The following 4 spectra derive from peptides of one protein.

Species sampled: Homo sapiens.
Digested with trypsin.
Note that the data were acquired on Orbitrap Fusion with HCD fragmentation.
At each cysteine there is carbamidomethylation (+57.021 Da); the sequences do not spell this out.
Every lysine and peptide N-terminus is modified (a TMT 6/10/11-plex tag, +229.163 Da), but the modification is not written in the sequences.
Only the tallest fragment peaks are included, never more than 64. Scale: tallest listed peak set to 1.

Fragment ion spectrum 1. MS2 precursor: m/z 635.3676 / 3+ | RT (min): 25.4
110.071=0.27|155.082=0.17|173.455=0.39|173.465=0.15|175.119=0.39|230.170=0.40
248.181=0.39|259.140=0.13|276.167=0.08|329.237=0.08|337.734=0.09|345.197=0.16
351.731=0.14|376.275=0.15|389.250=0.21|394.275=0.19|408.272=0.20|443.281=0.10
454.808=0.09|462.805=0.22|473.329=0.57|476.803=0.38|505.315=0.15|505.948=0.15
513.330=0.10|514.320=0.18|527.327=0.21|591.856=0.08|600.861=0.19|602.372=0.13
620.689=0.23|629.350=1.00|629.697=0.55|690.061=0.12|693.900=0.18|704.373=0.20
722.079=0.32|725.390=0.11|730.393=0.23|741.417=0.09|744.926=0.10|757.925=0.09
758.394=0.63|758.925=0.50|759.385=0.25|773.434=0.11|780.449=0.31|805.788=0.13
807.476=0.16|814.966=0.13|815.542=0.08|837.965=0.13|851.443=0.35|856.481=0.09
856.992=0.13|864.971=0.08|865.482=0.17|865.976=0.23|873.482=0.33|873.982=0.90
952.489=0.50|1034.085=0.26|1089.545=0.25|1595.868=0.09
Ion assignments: H immonium at 110.071 | y1+ at 175.119 | whole tag at 230.170 | y2-NH3+ at 259.140 | y2+ at 276.167 | b1+ at 345.197 | b2++ at 351.731 | y3+ at 389.250 | b3++ at 408.272 | b4++ at 476.803 | b5++ at 527.327 | b6-H2O++ at 591.856 | b6++ at 600.861 | b7++ at 693.900 | y5+ at 704.373 | y10++ at 780.449 | b9++ at 814.966 | b3+ at 815.542 | y6+ at 851.443 | b10-H2O++ at 856.481 | b10++ at 865.482 | b10++ isotope at 865.976 | y7+ at 952.489 | y8+ at 1089.545
Likeliest peptide: DKIHTFWEITR, high

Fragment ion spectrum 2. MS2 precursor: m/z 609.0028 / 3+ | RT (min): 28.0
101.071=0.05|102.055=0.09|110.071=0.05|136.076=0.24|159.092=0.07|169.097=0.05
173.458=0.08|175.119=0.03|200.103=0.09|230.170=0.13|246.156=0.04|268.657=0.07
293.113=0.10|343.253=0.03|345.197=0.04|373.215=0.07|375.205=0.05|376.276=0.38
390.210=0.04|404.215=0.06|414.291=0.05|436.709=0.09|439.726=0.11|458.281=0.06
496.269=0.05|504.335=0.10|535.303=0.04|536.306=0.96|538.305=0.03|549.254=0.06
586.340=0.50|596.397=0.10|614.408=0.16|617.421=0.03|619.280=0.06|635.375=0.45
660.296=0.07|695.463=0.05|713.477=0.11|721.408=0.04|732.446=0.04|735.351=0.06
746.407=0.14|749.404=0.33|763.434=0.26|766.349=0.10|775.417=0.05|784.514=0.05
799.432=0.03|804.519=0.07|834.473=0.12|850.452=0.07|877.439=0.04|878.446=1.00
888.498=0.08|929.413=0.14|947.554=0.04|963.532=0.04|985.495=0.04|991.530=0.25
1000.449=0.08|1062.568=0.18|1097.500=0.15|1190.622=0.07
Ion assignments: Q immonium at 101.071 | E immonium at 102.055 | Y immonium at 136.076 | int. AQ at 200.103 | whole tag at 230.170 | y2++ at 268.657 | int. YE at 293.113 | b1+ at 345.197 | y1+ at 376.276 | b2+ at 458.281 | y2+ at 536.306 | b3+ at 586.340 | y3+ at 635.375 | a4+ at 721.408 | y4-NH3+ at 746.407 | b4+ at 749.404 | y4+ at 763.434 | y5+ at 834.473 | a5+ at 850.452 | b5+ at 878.446 | y6+ at 947.554 | a6+ at 963.532 | b6+ at 991.530 | b7+ at 1062.568 | b8+ at 1190.622
Likeliest peptide: DLQYELAQVCK, high

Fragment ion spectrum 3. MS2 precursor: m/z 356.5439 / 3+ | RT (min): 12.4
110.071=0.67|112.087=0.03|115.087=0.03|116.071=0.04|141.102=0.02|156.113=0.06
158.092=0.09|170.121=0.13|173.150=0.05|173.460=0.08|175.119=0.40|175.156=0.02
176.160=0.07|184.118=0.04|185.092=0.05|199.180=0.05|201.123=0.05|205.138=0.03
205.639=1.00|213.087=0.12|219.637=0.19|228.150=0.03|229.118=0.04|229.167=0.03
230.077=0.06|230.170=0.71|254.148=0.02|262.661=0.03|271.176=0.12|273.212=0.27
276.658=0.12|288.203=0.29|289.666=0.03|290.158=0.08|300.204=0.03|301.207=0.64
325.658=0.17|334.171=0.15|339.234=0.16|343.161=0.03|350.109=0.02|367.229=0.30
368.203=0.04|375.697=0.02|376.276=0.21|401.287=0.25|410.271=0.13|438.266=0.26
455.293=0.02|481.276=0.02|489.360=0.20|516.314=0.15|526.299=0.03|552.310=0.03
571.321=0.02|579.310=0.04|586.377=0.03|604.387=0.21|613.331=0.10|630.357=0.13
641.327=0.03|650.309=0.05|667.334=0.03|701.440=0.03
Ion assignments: H immonium at 110.071 | R-NH3 immonium at 112.087 | y1-NH3+ at 158.092 | y1+ at 175.119 | int. DL-CO at 201.123 | b2++ at 219.637 | int. DL at 229.118 | int. ND at 230.077 | whole tag at 230.170 | y2-NH3+ at 271.176 | a1+ at 273.212 | b3++ at 276.658 | y2+ at 288.203 | b1+ at 301.207 | b4-NH3++ at 325.658 | b4++ at 334.171 | int. NDL at 343.161 | y6-NH3++ at 375.697 | y3+ at 401.287 | a2+ at 410.271 | b2+ at 438.266 | y4+ at 516.314 | b3+ at 552.310 | y5-NH3+ at 613.331 | y5+ at 630.357 | b4-NH3+ at 650.309 | b4+ at 667.334
Likeliest peptide: AHNDLLR, high

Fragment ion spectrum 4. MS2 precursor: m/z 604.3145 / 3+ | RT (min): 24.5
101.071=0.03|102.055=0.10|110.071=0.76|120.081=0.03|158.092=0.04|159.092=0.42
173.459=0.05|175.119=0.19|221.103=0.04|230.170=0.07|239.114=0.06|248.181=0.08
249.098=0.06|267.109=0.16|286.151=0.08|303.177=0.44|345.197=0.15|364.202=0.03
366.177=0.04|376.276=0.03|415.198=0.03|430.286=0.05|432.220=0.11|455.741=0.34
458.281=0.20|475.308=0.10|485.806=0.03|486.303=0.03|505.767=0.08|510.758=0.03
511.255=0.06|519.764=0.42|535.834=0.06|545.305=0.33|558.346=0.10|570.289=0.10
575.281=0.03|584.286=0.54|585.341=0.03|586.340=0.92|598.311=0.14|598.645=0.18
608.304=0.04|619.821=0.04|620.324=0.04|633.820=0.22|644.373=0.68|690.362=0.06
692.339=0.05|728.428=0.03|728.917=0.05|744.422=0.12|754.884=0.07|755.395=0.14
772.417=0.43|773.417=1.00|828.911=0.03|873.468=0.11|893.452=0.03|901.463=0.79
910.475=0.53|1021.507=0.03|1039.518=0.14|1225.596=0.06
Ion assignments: Q immonium at 101.071 | E immonium at 102.055 | H immonium at 110.071 | y1-NH3+ at 158.092 | W immonium at 159.092 | y1+ at 175.119 | whole tag at 230.170 | int. EH-CO at 239.114 | int. EH-H2O at 249.098 | int. EH at 267.109 | y2-NH3+ at 286.151 | y2+ at 303.177 | b1+ at 345.197 | int. HEV at 366.177 | y3-NH3+ at 415.198 | a2+ at 430.286 | y3+ at 432.220 | y7++ at 455.741 | b2+ at 458.281 | b6-H2O++ at 510.758 | b6-NH3++ at 511.255 | b6++ at 519.764 | y4+ at 545.305 | a3+ at 558.346 | b7-H2O++ at 575.281 | b7++ at 584.286 | b3+ at 586.340 | prec-H2O+++ at 598.311 | prec-NH3+++ at 598.645 | b8++ at 633.820 | y5+ at 644.373 | b9++ at 690.362 | a4+ at 744.422 | b10++ at 754.884 | b4-NH3+ at 755.395 | b4+ at 772.417 | y6+ at 773.417 | a5+ at 873.468 | y7-NH3+ at 893.452 | b5+ at 901.463 | y7+ at 910.475 | y8+ at 1039.518 | y9+ at 1225.596
Likeliest peptide: DLQWEHEVLEQR, high

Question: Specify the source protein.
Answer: Dynein regulatory complex subunit 4 (GAS8, O95995).

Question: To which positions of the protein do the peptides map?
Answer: DKIHTFWEITR (57-67), DLQWEHEVLEQR (323-334), DLQYELAQVCK (419-429), AHNDLLR (430-436).

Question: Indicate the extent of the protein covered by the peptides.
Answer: Of the 478 residues in the protein, the peptides cover 41, or 9%.